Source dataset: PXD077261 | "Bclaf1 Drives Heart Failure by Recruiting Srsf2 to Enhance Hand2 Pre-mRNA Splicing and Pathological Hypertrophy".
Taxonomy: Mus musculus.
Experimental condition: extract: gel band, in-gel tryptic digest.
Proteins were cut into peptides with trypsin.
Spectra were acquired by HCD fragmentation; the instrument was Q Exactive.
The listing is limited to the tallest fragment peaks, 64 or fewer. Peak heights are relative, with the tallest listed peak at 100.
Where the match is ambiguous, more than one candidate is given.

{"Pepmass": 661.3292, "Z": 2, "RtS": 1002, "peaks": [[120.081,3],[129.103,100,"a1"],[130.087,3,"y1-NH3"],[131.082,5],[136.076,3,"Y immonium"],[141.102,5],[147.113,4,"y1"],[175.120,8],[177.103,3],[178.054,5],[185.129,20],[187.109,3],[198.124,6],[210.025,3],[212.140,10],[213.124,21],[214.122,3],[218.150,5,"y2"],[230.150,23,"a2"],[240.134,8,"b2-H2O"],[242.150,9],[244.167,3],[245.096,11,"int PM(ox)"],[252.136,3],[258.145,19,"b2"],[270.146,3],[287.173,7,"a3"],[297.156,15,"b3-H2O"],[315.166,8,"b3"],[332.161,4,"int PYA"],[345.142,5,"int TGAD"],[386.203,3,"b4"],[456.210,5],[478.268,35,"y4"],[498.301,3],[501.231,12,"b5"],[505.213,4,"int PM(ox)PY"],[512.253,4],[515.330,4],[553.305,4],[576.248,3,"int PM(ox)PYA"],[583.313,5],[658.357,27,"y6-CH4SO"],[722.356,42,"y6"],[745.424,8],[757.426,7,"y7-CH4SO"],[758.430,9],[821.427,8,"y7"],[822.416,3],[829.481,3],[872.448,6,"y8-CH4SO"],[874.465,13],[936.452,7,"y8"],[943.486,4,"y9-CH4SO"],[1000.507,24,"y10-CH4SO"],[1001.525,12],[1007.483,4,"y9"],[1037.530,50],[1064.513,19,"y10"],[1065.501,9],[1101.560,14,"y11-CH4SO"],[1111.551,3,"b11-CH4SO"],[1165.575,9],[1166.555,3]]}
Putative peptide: (cam)-VTGADVPM(ox)PYAK
Confidence: moderate, 70%
Competing matches: none close
Neutral mass: 1320.644 Da